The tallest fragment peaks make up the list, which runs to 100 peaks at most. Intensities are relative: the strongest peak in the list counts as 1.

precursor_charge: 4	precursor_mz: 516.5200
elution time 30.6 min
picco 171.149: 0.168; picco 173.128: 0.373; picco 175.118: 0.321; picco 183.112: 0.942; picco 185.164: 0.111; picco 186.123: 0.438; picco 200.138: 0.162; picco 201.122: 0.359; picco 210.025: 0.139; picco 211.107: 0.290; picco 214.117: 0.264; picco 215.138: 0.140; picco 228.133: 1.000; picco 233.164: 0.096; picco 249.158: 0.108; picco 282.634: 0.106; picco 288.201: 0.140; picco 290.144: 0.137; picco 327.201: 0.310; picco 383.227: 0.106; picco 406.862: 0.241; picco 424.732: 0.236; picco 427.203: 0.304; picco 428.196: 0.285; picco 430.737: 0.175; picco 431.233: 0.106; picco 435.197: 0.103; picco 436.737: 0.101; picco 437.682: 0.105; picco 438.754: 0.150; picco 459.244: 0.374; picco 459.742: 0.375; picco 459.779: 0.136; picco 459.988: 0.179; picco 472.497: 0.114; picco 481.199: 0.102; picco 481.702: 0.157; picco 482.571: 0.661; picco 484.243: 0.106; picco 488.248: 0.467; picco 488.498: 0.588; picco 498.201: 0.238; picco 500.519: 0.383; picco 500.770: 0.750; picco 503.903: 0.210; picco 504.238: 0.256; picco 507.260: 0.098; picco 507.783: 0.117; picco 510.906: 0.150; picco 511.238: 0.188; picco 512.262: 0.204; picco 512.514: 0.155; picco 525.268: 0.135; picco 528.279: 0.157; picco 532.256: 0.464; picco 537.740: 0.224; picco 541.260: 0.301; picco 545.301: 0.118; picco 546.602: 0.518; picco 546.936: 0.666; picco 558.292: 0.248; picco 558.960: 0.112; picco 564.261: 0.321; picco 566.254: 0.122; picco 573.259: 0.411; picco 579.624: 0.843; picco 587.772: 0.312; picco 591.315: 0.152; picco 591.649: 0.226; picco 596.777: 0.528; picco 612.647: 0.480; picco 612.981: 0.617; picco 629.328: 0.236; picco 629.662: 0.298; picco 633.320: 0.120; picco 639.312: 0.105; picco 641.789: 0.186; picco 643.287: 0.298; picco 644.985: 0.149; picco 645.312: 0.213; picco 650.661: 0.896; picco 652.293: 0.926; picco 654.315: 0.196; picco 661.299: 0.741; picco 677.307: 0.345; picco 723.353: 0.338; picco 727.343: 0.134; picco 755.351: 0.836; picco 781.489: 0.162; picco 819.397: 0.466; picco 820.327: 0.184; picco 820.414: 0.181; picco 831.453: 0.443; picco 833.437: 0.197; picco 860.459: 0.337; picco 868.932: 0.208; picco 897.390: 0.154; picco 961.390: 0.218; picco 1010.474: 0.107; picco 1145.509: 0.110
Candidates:
- INVVKGVAHALSYM(+15.99)HHDR - 0.99
Elemental formula: C90H143N29O25S | Monoisotopic mass: 2062.0531 Da | Precursor error: -1.0 ppm | Matched intensity: 51% | Bonds covered: 15 of 17 | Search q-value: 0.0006
Interpreted peaks: 228.133 = b2; 650.661 = y17^3; 579.624 = y15^3; 755.351 = y13^2; 500.770 = prec-CH4SO^4 isotope; 546.936 = y14^3 isotope; 612.981 = y16^3 isotope; 488.498 = y17^4 isotope; 546.602 = y14^3; 612.647 = y16^3; 488.248 = y17^4; 819.397 = y14^2; 573.259 = y9^2; 500.519 = prec-CH4SO^4; 677.307 = y11^2; 723.353 = y13-CH4SO^2; 175.118 = y1; 564.261 = y4; 327.201 = b3; 427.203 = y3; 541.260 = y9-CH4SO^2; 211.107 = b2-NH3; 428.196 = y10^3; 504.238 = y13^3 isotope; 537.740 = y8^2; 961.390 = y7; 645.312 = y11-CH4SO^2; 503.903 = y13^3; 868.932 = y15^2; 512.262 = prec-NH3^4; 641.789 = y10^2; 200.138 = a2; 781.489 = b8; 512.514 = prec-NH3^4 isotope; 897.390 = y7-CH4SO; 290.144 = y2; 459.779 = b9^2; 1145.509 = y9; 1010.474 = y8-CH4SO; 282.634 = y4^2; 437.682 = y6^2; 481.199 = y7^2

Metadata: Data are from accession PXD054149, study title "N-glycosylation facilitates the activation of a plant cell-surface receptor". Organism of origin: Arabidopsis thaliana. Sample conditions: material: seedlings, MIK2-HA gel band; genotype: 35S::MIK2-HA overexpression; time: 2 weeks; medium: 1/2 MS plates; extract: anti-HA immunoprecipitation, in-gel trypsin digest. The digest was prepared with trypsin. How were the spectra acquired? On Orbitrap Fusion Lumos, using HCD.